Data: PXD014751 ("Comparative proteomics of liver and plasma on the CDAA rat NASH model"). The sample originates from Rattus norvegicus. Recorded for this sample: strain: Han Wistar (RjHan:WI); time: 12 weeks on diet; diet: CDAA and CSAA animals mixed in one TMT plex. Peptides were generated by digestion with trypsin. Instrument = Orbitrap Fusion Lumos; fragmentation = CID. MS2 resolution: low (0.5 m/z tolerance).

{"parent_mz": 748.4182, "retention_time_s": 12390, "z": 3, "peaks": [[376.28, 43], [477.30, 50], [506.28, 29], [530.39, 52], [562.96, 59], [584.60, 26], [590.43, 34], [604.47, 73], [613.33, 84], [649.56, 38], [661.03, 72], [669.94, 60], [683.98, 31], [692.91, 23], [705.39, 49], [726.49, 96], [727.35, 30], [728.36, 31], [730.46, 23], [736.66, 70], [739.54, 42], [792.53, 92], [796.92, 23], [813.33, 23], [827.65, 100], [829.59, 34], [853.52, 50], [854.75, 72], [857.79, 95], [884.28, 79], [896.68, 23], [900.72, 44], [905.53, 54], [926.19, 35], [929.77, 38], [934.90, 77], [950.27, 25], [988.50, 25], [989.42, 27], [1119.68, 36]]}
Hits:
1. (+229.16)-N(+0.98)GGLGHMNITLLSDLTK(+229.16), probable, 85%
2. (+229.16)-NGGLGHMN(+0.98)ITLLSDLTK(+229.16), unlikely, 5%
The peaks do not settle the modification site.
Modified residues: a TMT 6/10/11-plex tag on the N-terminus, deamidation on N1 and a TMT 6/10/11-plex tag on K17; Molecular formula: C92[13C]8H169N23[15N]2O30S; Theoretical neutral mass: 2242.2397 Da; Share of listed intensity explained: 48%; Protein match: Thioredoxin-dependent peroxide reductase, mitochondrial (Prdx3, Q9Z0V6); Species: Rattus norvegicus; Precursor neutral mass: 2242.233 Da; Residues whose order the peaks leave open: G2-H6, M7-N8
Ion assignments (best match):
- 827.65: b14++
- 726.49: b12++
- 792.53: y5
- 613.33: b10++
- 934.90: b16++
- 669.94: b11++
- 562.96: b9++
- 905.53: y6
- 477.30: y2
- 705.39: y4
- 376.28: y1
- 739.54: y11++
- 1119.68: y8
- 590.43: y3
- 506.28: b8++
- 950.27: y16++
- 730.46: y11-H2O++